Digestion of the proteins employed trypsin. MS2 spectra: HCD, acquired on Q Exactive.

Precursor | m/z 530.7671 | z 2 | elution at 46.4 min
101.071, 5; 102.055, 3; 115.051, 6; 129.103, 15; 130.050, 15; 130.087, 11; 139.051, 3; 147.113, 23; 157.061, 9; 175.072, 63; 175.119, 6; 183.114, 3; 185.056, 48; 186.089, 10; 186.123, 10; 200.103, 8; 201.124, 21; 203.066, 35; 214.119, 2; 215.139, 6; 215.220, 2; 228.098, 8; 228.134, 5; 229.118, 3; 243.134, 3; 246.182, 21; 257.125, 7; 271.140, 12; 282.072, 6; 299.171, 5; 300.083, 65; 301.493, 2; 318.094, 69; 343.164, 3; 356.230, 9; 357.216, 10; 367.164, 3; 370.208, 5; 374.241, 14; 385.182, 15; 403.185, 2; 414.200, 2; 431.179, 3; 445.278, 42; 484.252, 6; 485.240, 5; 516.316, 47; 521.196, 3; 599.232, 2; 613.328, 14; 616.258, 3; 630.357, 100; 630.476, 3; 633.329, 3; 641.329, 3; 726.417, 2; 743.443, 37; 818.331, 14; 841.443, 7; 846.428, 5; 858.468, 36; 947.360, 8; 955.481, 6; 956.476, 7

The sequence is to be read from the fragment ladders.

Since the precursor at m/z 530.7671 has charge 2+, its neutral mass is 1059.520 Da.

Reading the y ions from the C-terminus, with water plus a proton (19.018) as the start:
y1 147.113: +128.095 = K
y2 246.182: +99.069 = V
y3 374.241: +128.059 = Q
y4 445.278: +71.037 = A
y5 516.316: +71.038 = A
y6 630.357: +114.041 = N
y7 743.443: +113.086 = L/I
y8 858.468: +115.025 = D
Beyond the last y ion, up to the whole peptide (MH+): 202.06 = a gap consistent with A + M, or D + S

For the b series, read from the N-terminus and start from a proton (1.007):
b2 203.066: +202.059 = a gap consistent with A + M, or D + S
b3 318.094: +115.028 = D
b4 431.179: +113.085 = L/I
b6 616.258: +185.079 = a gap consistent with A + N, or G + Q

From these steps alone: <202.059>DLNAAQVK. Leu and Ile weigh the same, so both are written L.

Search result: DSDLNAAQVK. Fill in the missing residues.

Gap 202.059 -> DS (202.059)
Calculated mass 1059.520 Da; observed 1059.520 Da.

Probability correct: 99%
Matched peaks: 147.113 = y1+ | 246.182 = y2+ | 374.241 = y3+ | 445.278 = y4+ | 516.316 = y5+ | 630.357 = y6+ | 743.443 = y7+ | 858.468 = y8+ | 203.066 = b2+ | 318.094 = b3+ | 431.179 = b4+ | 616.258 = b6+ | 129.103 = y1-H2O+ | 130.087 = y1-NH3+ | 356.230 = y3-H2O+ | 357.216 = y3-NH3+ | 613.328 = y6-NH3+ | 726.417 = y7-NH3+ | 841.443 = y8-NH3+ | 185.056 = b2-H2O+ | 300.083 = b3-H2O+ | 599.232 = b6-NH3+ | 175.072 = a2+ | 403.185 = a4+ | 186.089 = internal-NA | 200.103 = internal-AQ | 201.124 = internal-DL-CO | 228.134 = internal-LN | 229.118 = internal-DL | 257.125 = internal-NAA | 271.140 = internal-AAQ | 299.171 = internal-LNA | 343.164 = internal-DLN | 370.208 = internal-LNAA | 385.182 = internal-NAAQ | 414.200 = internal-DLNA | 101.071 = imm(Q)